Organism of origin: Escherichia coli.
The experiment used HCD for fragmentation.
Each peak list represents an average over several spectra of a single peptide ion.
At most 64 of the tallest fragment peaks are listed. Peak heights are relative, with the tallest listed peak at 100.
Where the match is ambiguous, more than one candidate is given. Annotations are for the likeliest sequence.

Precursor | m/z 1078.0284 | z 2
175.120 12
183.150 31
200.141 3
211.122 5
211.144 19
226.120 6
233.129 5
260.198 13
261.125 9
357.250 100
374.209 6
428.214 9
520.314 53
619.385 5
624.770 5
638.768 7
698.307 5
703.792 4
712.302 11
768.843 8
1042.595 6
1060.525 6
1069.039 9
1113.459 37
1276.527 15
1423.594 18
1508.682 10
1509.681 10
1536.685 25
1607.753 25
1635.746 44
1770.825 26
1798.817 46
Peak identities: 260.198: y2 +IK, 357.250: y3 +P, 520.314: y4 +Y, 619.385: y5 +V, 1042.595: y8 +YFL, 1113.459: b10, 1276.527: b11 +Y, 638.768: b11++, 1423.594: b12 +F, 712.302: b12++, 1536.685: b13 +L, 768.843: b13++, 1635.746: b14 +V, 1798.817: b15 +Y, 211.122: b2-NH3, 703.792: b12-NH3++, 1508.682: a13, 1607.753: a14, 1770.825: a15, 183.150: internal PI-CO, 211.144: internal PI, 233.129: internal YP-CO, 261.125: internal YP, 374.209: internal YPI, 1509.681: a13 13C
Peptide: ARESYGYNGDYFLVYPIK - fairly high
PTMs: none; Theoretical neutral mass: 2154.0422 Da; Backbone bonds with an ion: 7 of 17; Taxon: Escherichia coli